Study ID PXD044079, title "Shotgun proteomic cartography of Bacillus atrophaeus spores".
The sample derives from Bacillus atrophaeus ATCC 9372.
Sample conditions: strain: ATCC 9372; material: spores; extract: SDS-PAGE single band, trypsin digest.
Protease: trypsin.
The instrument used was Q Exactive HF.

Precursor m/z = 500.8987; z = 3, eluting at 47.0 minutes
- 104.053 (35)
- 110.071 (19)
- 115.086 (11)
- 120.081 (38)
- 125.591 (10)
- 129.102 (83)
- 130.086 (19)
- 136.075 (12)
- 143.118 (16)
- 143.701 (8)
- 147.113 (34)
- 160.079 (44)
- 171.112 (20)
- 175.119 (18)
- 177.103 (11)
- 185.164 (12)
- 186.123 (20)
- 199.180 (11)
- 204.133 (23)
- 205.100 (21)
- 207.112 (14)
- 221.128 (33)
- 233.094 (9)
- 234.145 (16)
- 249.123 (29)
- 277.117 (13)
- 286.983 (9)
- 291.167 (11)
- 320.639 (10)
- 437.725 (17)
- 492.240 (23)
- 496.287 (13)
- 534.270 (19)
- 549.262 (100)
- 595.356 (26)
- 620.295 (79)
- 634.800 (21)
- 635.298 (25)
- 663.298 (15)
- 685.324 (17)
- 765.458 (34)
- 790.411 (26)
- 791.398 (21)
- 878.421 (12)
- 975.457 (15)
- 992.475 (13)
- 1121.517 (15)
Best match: MTFENSKEWNSK
Chance of being right: 99%
Modifications: none
Error: +1.9 ppm
Bonds covered: 10 of 11
Organism: Bacillus atrophaeus
Residues whose order the peaks leave open: W9-N10
Explained peaks:
104.053 → Imm-M
120.081 → Imm-F
129.102 → y1-H2O
130.086 → y1-NH3
147.113 → y1
205.100 → a2
233.094 → b2
234.145 → y2
534.270 → y4
634.800 → y10^2
635.298 → y10^2+i
663.298 → y5
685.324 → y11^2
791.398 → y6
878.421 → y7
975.457 → y8-NH3
992.475 → y8
1121.517 → y9